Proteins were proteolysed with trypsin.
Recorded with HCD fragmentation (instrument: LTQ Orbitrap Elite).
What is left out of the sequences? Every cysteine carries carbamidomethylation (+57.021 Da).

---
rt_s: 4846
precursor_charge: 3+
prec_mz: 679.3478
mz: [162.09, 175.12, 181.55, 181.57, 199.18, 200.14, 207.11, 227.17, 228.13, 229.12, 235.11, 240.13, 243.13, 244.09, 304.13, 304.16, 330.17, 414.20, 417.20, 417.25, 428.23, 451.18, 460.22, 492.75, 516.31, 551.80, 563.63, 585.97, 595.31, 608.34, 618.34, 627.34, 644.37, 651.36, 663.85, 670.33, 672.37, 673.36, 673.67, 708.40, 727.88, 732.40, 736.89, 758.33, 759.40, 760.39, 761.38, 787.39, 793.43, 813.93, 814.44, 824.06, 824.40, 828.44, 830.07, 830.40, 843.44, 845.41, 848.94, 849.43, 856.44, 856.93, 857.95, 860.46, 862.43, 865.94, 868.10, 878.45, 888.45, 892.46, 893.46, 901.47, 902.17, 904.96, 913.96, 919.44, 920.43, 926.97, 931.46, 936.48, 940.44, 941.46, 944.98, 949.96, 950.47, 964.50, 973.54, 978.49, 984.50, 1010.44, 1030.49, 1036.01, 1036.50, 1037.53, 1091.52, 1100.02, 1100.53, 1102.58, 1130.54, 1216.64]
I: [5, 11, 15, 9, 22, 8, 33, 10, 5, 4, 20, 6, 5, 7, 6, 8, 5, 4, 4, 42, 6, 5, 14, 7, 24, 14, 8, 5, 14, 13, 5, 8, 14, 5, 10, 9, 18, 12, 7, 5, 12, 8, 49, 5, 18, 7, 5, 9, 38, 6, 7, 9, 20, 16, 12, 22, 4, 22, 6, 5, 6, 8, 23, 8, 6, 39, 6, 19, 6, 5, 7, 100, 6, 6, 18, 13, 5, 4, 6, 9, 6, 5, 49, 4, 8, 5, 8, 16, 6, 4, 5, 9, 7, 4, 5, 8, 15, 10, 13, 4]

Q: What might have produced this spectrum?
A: FSSELEQIELQNSIKDR - secure, 99%

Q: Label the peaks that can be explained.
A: y1+ at 175.12, y6+ at 732.40, y7+ at 860.46, y8+ at 973.54, y9+ at 1102.58, y9++ at 551.80, y10++ at 608.34, y11++ at 672.37, y12++ at 736.89, y13++ at 793.43, y14++ at 857.95, y15++ at 901.47, y16++ at 944.98, b2+ at 235.11, b4+ at 451.18, b16++ at 931.46, y7-NH3+ at 843.44, y11-NH3++ at 663.85, y12-H2O++ at 727.88, y14-H2O++ at 848.94, y14-NH3++ at 849.43, y15-H2O++ at 892.46, y16-NH3++ at 936.48, b3-H2O+ at 304.13, a2+ at 207.11, p-NH3+++ at 673.67, int(EL) at 243.13, int(SEL) at 330.17, int(SSEL) at 417.20

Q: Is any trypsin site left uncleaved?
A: Cleavage was missed after K15, for a total of 1.